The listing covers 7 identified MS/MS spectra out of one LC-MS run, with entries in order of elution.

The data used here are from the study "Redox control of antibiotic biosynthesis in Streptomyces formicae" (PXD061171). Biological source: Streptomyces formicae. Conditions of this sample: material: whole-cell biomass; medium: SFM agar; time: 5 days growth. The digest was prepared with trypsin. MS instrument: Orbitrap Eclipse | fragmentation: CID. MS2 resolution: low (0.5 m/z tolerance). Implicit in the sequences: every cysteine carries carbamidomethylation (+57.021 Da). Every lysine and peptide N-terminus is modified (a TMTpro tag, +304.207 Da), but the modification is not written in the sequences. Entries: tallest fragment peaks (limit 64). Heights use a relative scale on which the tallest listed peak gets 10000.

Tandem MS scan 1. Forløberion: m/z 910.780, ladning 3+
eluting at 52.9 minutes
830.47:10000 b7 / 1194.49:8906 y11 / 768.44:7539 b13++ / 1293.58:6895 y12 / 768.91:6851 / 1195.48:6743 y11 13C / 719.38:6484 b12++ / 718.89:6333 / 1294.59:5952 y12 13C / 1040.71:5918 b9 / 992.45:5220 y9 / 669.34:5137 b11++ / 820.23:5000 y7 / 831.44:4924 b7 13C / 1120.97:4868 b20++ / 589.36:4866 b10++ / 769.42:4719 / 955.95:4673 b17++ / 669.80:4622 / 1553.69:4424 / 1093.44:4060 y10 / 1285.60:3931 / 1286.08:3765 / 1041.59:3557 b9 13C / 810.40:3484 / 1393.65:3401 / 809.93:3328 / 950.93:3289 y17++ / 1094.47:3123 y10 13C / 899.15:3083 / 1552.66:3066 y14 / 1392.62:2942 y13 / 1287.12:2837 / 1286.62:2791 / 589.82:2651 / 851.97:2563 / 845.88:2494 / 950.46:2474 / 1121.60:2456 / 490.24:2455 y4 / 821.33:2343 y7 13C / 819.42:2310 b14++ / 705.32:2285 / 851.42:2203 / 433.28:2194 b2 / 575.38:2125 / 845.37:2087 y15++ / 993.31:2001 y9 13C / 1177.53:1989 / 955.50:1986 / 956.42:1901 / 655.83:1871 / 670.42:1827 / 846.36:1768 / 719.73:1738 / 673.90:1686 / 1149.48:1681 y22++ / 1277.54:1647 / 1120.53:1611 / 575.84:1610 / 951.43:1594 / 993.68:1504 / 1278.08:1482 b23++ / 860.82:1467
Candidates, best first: {"GAPATGAPLHCVVTTGDNTDNNSR selected as M+1": "99%"}
Mods: only the fixed ones
Elemental formula: C105[13C]7H182N34[15N]2O41S
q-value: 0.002
Species: Streptomyces formicae
Order not shown by the fragments: G1-A2, P3-A7, P8-L9, G16-D17, N18-D20, N21-S23

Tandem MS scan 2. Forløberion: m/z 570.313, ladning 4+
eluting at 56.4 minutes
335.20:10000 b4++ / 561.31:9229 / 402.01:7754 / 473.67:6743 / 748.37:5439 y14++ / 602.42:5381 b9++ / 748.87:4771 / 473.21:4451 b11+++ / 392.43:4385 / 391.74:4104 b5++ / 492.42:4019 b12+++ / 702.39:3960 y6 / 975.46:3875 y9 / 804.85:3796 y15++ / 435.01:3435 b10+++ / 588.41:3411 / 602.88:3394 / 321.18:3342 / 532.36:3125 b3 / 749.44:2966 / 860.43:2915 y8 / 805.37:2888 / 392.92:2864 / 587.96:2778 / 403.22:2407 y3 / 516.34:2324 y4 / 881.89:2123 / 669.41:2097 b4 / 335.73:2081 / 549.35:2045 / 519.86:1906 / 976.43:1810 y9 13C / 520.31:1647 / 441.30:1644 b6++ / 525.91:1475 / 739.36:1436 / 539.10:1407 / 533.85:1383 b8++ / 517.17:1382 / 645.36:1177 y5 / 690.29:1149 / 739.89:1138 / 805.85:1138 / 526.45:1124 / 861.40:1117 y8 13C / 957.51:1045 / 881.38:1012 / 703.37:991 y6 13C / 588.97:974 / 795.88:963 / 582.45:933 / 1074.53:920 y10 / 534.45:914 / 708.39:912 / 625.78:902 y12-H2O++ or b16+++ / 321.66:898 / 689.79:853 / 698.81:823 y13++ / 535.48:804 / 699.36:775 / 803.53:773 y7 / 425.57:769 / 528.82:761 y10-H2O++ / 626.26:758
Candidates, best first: {"LGGHIVQGHVDGTGEIVER selected as M+1": "99%"}
Mods: only the fixed ones
Elemental formula: C92[13C]7H162N28[15N]2O31
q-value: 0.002
Species: Streptomyces formicae
Order not shown by the fragments: L1-G3, Q7-G8, V17-R19

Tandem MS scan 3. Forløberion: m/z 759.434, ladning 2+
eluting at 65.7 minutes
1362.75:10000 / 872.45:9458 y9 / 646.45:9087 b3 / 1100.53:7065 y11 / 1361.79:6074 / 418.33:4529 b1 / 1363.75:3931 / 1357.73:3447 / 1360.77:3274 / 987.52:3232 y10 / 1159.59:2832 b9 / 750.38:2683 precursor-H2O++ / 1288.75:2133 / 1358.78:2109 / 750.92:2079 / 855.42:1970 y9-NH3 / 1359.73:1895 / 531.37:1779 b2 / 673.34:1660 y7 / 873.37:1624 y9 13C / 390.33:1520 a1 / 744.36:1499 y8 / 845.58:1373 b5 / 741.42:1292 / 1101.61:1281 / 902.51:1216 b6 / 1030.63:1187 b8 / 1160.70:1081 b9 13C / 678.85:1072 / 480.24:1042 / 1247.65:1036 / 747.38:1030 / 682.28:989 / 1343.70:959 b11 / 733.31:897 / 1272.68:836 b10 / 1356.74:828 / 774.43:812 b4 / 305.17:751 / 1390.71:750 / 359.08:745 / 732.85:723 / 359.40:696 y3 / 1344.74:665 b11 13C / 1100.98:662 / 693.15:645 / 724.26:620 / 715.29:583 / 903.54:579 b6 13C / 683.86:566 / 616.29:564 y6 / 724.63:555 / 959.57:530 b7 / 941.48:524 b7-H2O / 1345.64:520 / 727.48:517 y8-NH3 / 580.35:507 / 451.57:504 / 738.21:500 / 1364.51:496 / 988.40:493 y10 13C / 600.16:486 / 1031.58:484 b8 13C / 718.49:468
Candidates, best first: {"ILN[+0.9840]QAGGAEIAR": "99%"}
Mods: deamidation on N3
Elemental formula: C59[13C]7H113N17[15N]2O21
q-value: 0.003
Species: Streptomyces formicae
Order not shown by the fragments: none

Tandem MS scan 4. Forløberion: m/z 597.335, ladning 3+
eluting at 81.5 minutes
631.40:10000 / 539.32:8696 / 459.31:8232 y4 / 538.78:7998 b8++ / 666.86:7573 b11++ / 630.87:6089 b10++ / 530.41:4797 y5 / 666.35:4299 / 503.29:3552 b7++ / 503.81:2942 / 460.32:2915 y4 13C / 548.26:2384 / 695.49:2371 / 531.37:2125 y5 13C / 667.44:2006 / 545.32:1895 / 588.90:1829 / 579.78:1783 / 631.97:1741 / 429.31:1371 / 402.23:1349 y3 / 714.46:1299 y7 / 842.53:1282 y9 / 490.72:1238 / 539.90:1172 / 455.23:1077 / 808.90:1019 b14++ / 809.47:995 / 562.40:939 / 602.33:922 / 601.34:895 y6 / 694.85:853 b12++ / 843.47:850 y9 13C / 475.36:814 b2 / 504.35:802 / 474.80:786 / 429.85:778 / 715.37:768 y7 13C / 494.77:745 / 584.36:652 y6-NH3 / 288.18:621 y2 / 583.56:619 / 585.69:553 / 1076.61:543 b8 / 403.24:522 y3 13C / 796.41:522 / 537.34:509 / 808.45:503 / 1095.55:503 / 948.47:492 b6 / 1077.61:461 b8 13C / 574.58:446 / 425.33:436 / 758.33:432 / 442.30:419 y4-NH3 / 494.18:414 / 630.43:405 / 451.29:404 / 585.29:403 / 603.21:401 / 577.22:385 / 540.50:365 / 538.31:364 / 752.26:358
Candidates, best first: {"AVVDCVGALAAGNLR": "90%"}
Mods: only the fixed ones
Elemental formula: C70[13C]7H133N21[15N]2O23S
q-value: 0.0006
Species: Streptomyces formicae
Order not shown by the fragments: A1-V2, V3-V6

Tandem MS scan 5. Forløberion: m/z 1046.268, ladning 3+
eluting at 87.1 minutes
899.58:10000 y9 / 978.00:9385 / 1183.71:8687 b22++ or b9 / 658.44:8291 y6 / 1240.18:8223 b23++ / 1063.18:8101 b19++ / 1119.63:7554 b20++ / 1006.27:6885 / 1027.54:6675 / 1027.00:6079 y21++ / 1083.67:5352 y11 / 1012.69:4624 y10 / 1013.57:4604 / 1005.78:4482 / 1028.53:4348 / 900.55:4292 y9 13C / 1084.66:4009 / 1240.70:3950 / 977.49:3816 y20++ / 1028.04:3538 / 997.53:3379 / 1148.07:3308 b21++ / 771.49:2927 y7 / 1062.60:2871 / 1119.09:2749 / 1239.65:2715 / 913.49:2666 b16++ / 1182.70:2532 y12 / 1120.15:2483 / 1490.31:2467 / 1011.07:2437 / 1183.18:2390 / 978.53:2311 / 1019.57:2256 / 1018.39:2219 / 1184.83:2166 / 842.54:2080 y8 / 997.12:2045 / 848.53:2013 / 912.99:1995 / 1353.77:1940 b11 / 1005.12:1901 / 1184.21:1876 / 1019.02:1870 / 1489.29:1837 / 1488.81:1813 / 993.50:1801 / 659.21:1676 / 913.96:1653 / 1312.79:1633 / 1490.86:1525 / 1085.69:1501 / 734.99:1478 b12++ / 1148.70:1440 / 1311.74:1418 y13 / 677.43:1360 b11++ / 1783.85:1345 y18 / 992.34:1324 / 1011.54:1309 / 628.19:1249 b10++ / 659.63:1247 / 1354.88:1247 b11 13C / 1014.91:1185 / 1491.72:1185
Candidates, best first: {"ASARPVVVVAVN[+0.9840]GGNEEVALGALPTALTR": "85%"}
Mods: deamidation on N12
Elemental formula: C131[13C]7H235N37[15N]2O43
Species: Streptomyces formicae
Order not shown by the fragments: A1-V8, G13-E16, P24-R29

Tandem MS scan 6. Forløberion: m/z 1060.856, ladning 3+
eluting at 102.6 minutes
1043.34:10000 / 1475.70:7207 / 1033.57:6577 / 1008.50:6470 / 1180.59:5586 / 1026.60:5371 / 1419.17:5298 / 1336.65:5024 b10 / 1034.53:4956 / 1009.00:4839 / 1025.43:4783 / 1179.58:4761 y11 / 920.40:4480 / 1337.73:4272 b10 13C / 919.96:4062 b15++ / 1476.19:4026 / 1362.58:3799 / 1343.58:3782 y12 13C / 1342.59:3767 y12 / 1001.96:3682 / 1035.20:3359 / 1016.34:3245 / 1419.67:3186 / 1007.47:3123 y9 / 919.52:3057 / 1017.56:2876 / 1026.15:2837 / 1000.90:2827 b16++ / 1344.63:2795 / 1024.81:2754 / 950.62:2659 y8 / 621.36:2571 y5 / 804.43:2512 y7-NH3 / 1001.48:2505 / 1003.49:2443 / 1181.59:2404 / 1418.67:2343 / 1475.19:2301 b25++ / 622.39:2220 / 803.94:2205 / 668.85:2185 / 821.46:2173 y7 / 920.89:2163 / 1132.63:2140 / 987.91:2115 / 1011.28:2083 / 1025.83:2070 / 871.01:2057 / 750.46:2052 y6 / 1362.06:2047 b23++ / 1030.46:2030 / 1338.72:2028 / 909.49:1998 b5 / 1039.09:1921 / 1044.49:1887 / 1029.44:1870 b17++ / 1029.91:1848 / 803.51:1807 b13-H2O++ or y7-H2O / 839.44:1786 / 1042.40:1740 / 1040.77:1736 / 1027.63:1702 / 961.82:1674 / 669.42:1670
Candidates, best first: {"AFWEAGGTLVDTADVYGDGEAEYLLGR selected as M+1": "90%"}
Mods: only the fixed ones
Elemental formula: C137[13C]7H212N32[15N]2O47
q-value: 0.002
Species: Streptomyces formicae
Order not shown by the fragments: A1-A5, G6-V10, D11-V15, G26-R27

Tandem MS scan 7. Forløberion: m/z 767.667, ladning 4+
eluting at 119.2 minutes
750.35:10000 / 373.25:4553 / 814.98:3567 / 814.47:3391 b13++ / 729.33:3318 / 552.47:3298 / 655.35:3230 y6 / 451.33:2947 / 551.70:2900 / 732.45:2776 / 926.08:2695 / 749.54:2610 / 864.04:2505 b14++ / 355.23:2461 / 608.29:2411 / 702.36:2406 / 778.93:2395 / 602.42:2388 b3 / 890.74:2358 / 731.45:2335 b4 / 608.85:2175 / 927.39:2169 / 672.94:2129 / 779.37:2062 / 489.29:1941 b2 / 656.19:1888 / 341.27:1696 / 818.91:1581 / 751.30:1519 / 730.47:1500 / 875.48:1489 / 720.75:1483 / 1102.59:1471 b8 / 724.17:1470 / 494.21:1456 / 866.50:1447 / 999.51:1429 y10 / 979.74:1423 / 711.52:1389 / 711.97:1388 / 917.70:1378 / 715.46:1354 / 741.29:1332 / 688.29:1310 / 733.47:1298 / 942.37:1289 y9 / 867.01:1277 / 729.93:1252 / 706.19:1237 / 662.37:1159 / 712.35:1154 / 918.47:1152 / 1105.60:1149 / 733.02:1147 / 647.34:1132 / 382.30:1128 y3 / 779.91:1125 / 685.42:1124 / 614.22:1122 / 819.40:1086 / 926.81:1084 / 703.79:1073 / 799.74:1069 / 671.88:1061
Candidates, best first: {"ALLEQGADIEIVAVNDLGDTATTAHLL": "90%"}
Mods: only the fixed ones
Elemental formula: C128[13C]7H224N32[15N]2O46
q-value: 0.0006
Order not shown by the fragments: A1-L2, Q5-D8, I9-A13, N15-L17, D19-A21, T22-A24, H25-L27